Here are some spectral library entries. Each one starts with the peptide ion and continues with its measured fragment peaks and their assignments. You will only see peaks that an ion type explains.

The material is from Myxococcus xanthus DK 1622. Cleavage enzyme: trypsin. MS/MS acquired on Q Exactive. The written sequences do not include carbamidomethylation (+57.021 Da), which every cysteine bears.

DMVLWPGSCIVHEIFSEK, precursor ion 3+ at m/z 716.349
155.082 45 int. PG
159.092 295 immonium W
185.165 66 int. VL-28
213.160 47 int. VL
219.080 607 a2
231.116 25 int. MV
242.113 73 int. PGS
247.075 999 b2
258.145 56 y2-18
272.176 75 int. LW-28
276.155 49 y2
300.171 79 int. LW
318.149 40 a3
346.143 711 b3
363.187 134 y3
402.144 86 int. PGSC
459.228 135 b4
510.256 134 y4
515.225 78 int. PGSCI
614.294 69 int. PGSCIV
623.340 67 y5
645.304 45 b5
674.832 50 y11(2+)
703.348 84 y12(2+)
742.867 64 y13-18(2+)
743.356 65 y13-17(2+)
751.868 845 y13(2+)
752.371 849 y13(2+) iso1
836.397 83 y14-17(2+)
844.906 115 y14(2+)
845.409 132 y14(2+) iso1
889.442 177 y7
988.510 137 y8
1101.598 39 y9
1261.625 37 y10
1348.650 23 y11
1405.675 59 y12
1502.729 93 y13
Confidence: very strong

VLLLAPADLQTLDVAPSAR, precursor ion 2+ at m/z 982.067
169.097 30 int. AP
171.113 24 int. VA
175.119 47 y1
185.129 35 int. LA
185.165 106 a2
199.180 53 int. LL-28
213.160 339 b2
215.138 25 int. TL
227.175 130 int. LL
284.124 83 int. PAD
298.212 104 int. LLA
326.244 365 b3
340.259 84 int. LLL
397.208 33 int. PADL
411.335 23 a4
430.241 196 y4
439.332 79 b4
482.369 68 a5
501.278 154 y5
510.366 68 b5
525.269 42 int. PADLQ
600.347 145 y6
715.372 83 y7
718.378 30 y14-18(2+)
727.384 135 y14(2+)
762.904 49 y15(2+)
828.458 53 y8
929.505 116 y9
1057.563 87 y10
1170.647 109 y11
1285.676 60 y12
1356.712 43 y13
1435.744 26 y14-18
1453.765 999 y14
1524.803 214 y15
1637.892 60 y16
Confidence: very strong

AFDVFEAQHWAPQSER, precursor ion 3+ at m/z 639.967
159.092 53 immonium W
175.119 235 y1
187.108 203 int. DV-28
189.087 110 int. SE-28
191.118 999 a2
199.071 166 int. SE-18
215.103 86 int. DV
217.082 55 int. SE
219.113 377 b2
235.108 59 int. FD-28
249.123 59 int. FE-28
263.102 209 int. FD
277.118 160 int. FE
334.140 500 b3
348.155 94 int. FEA
362.173 71 int. FDV
391.194 53 y3
491.215 55 int. DVFE
505.743 166 y8(2+)
605.293 100 y10(2+)
616.305 600 y5
669.814 101 y11(2+)
687.342 500 y6
743.345 309 y12(2+)
792.878 133 y13(2+)
799.363 76 b14-17(2+)
850.394 247 y14(2+)
873.420 489 y7
1010.480 316 y8
1138.538 100 y9
1209.573 90 y10
Confidence: very strong

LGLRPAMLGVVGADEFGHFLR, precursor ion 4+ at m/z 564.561
157.097 427 int. GV
169.097 142 int. PA
175.119 670 y1
187.071 219 int. AD
244.092 209 int. GAD
288.202 136 y2
316.115 418 int. ADE
435.272 258 y3
574.777 609 y10(2+)
608.389 249 b6
624.312 177 y11(2+)
629.350 659 y5
711.430 259 a7
739.427 768 b7
776.417 695 y6
909.530 999 b9
1008.598 221 b10
1020.489 420 y8
1148.553 184 y10
Confidence: very strong